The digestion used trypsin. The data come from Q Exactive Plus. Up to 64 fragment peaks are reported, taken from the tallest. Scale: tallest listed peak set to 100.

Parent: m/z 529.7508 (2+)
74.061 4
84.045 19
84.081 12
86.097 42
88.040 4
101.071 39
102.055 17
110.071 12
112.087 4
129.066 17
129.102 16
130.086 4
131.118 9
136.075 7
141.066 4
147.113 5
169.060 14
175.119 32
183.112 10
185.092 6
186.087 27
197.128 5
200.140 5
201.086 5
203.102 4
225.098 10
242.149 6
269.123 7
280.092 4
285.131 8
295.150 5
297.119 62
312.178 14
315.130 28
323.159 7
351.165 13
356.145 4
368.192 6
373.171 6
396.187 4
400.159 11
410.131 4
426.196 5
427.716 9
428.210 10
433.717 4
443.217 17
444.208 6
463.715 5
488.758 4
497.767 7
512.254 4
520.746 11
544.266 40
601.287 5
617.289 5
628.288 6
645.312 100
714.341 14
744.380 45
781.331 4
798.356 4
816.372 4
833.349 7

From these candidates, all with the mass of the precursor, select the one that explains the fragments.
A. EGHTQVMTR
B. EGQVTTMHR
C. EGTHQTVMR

Answer B: EGQVTTMHR. Looking at matched b and y ions, we get 2 for A, 8 for B and 1 for C.

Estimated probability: 0.90
Fragment matches: y1 (175.119); y2 (312.178); y3 (443.217); y4 (544.266); y5 (645.312); y5 2+ (323.159); y6 (744.380); b3 (315.130); y2-NH3 (295.150); y5-NH3 (628.288); y7-H2O 2+ (427.716); y7-NH3 2+ (428.210); b2-H2O (169.060); b3-H2O (297.119); b4-H2O (396.187); a1 (102.055); precursor-H2O 2+ (520.746); TT-H2O internal (185.092); GQ internal (186.087); TT internal (203.102); imm(T) (74.061); imm(E-H2O) (84.045); imm(Q) (101.071); imm(H) (110.071); imm(R-NH3) (112.087)